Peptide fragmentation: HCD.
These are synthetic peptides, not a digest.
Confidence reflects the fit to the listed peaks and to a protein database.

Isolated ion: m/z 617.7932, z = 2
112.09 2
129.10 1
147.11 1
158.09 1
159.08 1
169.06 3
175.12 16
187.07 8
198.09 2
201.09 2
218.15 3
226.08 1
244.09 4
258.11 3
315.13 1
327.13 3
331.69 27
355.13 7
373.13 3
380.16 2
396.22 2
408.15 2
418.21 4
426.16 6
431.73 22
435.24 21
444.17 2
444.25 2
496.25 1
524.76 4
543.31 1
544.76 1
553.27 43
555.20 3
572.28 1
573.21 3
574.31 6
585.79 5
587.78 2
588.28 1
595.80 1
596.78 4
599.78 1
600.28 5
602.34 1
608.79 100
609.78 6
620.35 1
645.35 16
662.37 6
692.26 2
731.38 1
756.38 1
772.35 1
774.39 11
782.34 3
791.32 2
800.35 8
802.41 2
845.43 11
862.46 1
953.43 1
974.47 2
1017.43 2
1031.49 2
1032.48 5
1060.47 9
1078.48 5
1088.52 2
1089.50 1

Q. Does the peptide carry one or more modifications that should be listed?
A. Nope.

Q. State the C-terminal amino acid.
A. That is arginine (R).

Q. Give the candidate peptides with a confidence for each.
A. EGGEAEARPYR
Probability: 99%

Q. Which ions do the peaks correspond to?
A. immonium R-17 112.09; y1-17 158.09; a2 159.08; b2-18 169.06; y1 175.12; b2 187.07; EA internal 201.09; b3-18 226.08; b3 244.09; GEA internal 258.11; GGEA internal 315.13; y5^2 331.69; b4-18 355.13; b4 373.13; y6^2 396.22; y3-17 418.21; b5-18 426.16; y7^2 431.73; y3 435.24; b5 444.17; y8^2 496.25; y9^2 524.76; y10-17^2 544.76; y10^2 553.27; b6-18 555.20; b6 573.21; y4-17 574.31; parent-18^2 608.79; y5-17 645.35; y5 662.37; y6-17 774.39; b8-18 782.34; b8 800.35; y7-17 845.43; y7 862.46; y8-17 974.47; y9-17 1031.49; a10 1032.48; b10 1060.47; y10-17 1088.52

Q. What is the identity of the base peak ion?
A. Peak at m/z 608.79, assigned parent-18^2: the whole peptide after loss of water.

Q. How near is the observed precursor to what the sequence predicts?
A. Calculated m/z 617.7942 implies an error of -1.6 ppm.

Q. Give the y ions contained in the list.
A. y1, y3, y5, y6, y7, y8, y9 and y10.